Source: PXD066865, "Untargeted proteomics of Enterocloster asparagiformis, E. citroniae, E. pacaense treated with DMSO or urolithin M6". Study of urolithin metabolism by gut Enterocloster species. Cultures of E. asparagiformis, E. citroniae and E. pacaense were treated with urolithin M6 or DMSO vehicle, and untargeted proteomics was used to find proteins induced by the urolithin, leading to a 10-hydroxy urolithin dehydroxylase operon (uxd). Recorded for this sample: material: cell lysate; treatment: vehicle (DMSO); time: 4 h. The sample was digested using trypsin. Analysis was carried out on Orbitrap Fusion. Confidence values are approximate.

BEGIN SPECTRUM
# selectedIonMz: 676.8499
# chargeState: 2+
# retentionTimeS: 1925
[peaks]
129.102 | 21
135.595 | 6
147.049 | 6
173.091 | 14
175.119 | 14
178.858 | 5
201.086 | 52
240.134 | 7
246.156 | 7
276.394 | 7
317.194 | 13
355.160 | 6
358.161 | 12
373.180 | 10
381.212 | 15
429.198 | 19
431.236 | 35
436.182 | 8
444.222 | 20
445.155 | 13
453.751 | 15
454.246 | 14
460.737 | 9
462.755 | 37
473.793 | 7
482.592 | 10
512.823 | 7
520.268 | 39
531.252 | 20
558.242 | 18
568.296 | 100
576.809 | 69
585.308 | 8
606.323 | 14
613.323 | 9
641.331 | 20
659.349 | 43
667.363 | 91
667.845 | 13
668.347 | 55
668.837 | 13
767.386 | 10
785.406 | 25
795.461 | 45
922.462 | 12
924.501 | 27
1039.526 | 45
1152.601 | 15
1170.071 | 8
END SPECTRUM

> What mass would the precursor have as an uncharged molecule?
1351.685 Da, obtained as 2 × (m/z − 1.00728).

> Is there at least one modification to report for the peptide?
No modification to report.

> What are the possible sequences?
AEIDEKVHNAAR (99%)

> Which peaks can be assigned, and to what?
175.119 [y1 +R], 246.156 [y2 +A], 317.194 [y3 +A], 431.236 [y4 +N], 568.296 [y5 +H], 667.363 [y6 +V], 795.461 [y7 +K], 924.501 [y8 +E], 462.755 [y8^2], 1039.526 [y9 +D], 520.268 [y9^2], 1152.601 [y10 +I], 576.809 [y10^2], 641.331 [y11^2 +E], 201.086 [b2 +AE], 429.198 [b4 +ID], 558.242 [b5 +E], 785.406 [b7 +KV], 922.462 [b8 +H], 453.751 [y8-H2O^2], 767.386 [b7-H2O], 173.091 [a2], 667.845 [precursor-H2O^2], 358.161 [int(EID)]

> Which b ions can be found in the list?
b2, b4, b5, b7 and b8.

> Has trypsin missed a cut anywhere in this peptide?
1, located after K6.

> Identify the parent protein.
Multiple sugar transport system ATP-binding protein (ABID13_000392, A0ABV2FRX1, Enterocloster citroniae), residues 109 to 120 (shared; other genes: 1).

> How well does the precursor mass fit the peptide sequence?
The deviation from the calculated m/z of 676.8495 is +0.6 ppm.